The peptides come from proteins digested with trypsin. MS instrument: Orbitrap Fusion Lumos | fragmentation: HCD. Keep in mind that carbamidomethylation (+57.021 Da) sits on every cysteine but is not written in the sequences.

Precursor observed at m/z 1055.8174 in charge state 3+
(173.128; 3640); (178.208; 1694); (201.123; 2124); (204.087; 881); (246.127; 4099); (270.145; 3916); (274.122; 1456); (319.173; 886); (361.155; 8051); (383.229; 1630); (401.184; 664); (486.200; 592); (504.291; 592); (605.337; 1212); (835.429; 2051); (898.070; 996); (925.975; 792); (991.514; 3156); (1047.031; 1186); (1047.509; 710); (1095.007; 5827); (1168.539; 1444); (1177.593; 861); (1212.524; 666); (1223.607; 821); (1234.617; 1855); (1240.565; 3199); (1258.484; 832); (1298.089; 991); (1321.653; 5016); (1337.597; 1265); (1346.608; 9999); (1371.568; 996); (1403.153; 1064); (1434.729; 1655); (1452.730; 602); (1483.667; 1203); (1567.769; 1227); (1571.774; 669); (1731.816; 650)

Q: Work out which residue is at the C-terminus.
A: Arginine (R)

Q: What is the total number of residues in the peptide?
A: It has 30 residues.

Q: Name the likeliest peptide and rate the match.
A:
  TVCLPDGSFPSGSECHISGWGVTETGKGSR - very high, 99%

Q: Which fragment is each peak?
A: 173.128 -> a2 | 201.123 -> b2 | 246.127 -> int(CL-CO) | 274.122 -> int(CL) | 319.173 -> y3 | 361.155 -> b3 | 486.200 -> int(CLPD) | 504.291 -> y5 | 605.337 -> y6 | 835.429 -> y8 | 991.514 -> y10 | 1095.007 -> y21^2+ | 1168.539 -> y22^2+ | 1177.593 -> y11 | 1234.617 -> y12 | 1240.565 -> y24^2+ | 1298.089 -> y25^2+ | 1321.653 -> y13 | 1337.597 -> y26-H2O^2+ | 1346.608 -> y26^2+ | 1403.153 -> y27^2+ | 1434.729 -> y14 | 1571.774 -> y15 | 1731.816 -> y16

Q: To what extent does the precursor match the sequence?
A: The calculated value is m/z 1055.8170, and the resulting error is +0.4 ppm.

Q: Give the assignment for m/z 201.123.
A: The peak at m/z 201.123 is assigned to b2, which represents the first 2 residues (TV), charge 1+.

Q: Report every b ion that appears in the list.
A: b2 and b3.